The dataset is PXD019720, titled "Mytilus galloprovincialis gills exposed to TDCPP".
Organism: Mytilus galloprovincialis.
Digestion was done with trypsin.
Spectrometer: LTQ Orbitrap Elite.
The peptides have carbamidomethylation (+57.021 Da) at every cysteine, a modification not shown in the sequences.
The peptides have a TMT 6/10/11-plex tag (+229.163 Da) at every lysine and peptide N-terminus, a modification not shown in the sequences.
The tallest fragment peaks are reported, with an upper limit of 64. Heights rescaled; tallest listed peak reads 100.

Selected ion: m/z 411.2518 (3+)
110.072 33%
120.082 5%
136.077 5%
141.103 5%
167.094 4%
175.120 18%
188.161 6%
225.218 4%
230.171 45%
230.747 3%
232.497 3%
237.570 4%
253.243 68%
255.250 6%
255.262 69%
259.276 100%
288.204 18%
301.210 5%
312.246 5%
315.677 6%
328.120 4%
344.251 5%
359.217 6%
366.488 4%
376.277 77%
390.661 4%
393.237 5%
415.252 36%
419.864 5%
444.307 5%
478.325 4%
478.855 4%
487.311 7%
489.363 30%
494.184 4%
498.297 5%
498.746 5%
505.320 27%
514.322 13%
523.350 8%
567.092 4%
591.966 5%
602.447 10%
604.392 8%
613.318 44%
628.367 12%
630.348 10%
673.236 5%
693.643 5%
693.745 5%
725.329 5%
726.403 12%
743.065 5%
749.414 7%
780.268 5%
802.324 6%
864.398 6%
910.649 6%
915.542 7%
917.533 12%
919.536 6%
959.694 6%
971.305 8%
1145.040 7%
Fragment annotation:
230.171 cleaved tag
301.210 b_1
376.277 y_1
415.252 b_2
487.311 y_2-H2O
505.320 y_2
514.322 b_3
604.392 y_3
628.367 b_4
Proposed peptide: ANVNVEK
Posterior probability: 99%
Competing matches: none
Bonds covered: 6 of 6; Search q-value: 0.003; Protein match: Ras-related protein Rab-10 (MGAL_10B063610, A0A8B6E2U8); Taxon: Mytilus galloprovincialis; Stretches of unproven order: none